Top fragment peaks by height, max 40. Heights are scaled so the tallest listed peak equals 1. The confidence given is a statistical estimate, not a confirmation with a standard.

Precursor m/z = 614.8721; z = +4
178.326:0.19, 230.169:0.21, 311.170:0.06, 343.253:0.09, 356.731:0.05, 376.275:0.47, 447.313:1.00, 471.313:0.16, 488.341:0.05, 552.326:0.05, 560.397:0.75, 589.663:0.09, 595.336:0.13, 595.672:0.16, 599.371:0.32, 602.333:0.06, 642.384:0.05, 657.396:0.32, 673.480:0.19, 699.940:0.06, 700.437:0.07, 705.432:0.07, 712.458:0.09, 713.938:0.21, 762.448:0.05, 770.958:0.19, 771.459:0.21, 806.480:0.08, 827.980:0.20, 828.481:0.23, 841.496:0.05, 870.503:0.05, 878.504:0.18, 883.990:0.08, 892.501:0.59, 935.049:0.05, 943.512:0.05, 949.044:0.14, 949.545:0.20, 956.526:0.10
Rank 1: (+229.16)-LQQLEDK(+229.16)LNNELLAK(+229.16)
Estimated confidence: firm
Modified residues: a TMT 6/10/11-plex tag on the N-terminus, a TMT 6/10/11-plex tag on K7 and a TMT 6/10/11-plex tag on K15; Chemical formula: C101[13C]12H193N24[15N]3O32; Calculated monoisotopic mass: 2455.4619 Da; Precursor mass error: -1.0 ppm; Explained intensity: 81%; Protein's organism: Bos taurus; Observed mass: 2455.459 Da; Stretches of unproven order: none
What each peak is:
cleaved tag 230.169
b1 343.253
y1 376.275
y2 447.313
b2 471.313
y3 560.397
b3 599.371
int EDK(+229.16) 602.333
b7++ 657.396
y4 673.480
b4 712.458
b8++ 713.938
b9-NH3++ 762.448
b9++ 770.958
b9++ iso1 771.459
b10++ 827.980
b10++ iso1 828.481
b5 841.496
b11-NH3++ 883.990
b11++ 892.501
b12++ 949.044
b12++ iso1 949.545
b6 956.526

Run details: Material from Homo sapiens was analysed. Proteins were digested with trypsin. Precursors were fragmented using HCD; instrument: Orbitrap Fusion Lumos.